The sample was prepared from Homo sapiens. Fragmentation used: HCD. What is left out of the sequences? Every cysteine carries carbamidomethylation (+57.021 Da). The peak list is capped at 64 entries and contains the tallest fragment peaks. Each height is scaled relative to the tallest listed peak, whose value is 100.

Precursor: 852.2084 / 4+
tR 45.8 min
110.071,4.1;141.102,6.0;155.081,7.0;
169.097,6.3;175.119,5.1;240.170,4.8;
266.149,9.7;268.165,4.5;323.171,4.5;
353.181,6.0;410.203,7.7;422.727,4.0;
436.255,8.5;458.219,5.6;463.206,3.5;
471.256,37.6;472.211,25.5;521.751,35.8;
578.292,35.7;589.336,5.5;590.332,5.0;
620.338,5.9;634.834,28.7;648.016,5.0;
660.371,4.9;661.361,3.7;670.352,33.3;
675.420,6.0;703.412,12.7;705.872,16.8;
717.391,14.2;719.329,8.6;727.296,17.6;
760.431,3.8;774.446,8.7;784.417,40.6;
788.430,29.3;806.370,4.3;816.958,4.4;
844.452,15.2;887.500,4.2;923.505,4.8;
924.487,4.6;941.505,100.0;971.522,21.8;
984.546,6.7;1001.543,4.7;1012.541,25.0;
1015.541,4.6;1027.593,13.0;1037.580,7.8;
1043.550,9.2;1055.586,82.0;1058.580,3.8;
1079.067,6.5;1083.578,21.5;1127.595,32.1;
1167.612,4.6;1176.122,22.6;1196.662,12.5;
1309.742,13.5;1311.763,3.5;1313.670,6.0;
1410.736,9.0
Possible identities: {"APPSPPLGAPGLPPAGSPPDSHVLLAAPPGHQLHR": "almost certain, 99%"}
Mods: none | Calculated mass: 3404.8106 Da | Precursor error: -1.8 ppm | Matched intensity: 66% | Bond coverage: 19 of 34 | From protein: Alpha-2-HS-glycoprotein (AHSG, P02765) | Observed mass: 3404.804 Da | Residues whose order the peaks leave open: A1-P2, P5-L7, P10-L12, G16-S17, P18-D20, S21-V23, P29-H34
Ion assignments:
imm. H 110.071
a2 141.102
PG internal 155.081
b2 169.097
y1 175.119
b3 266.149
PLG internal 268.165
PPAG internal 323.171
b4 353.181
PPAGS internal 410.203
y7 2+ 422.727
PPLGA internal 436.255
y8 2+ 471.256
PPSPPL internal 589.336
y18 3+ 648.016
b7 660.371
b8 717.391
a9 760.431
y23 3+ 784.417
b9 788.430
y15 2+ 816.958
y7 844.452
b11-H2O 924.487
y8 941.505
y18 2+ 971.522
y9 1012.541
a12 1027.593
b12-H2O 1037.580
y20 2+ 1043.550
b12 1055.586
y21 2+ 1079.067
y10 1083.578
y22 2+ 1127.595
y23-NH3 2+ 1167.612
y23 2+ 1176.122
y11 1196.662
y12 1309.742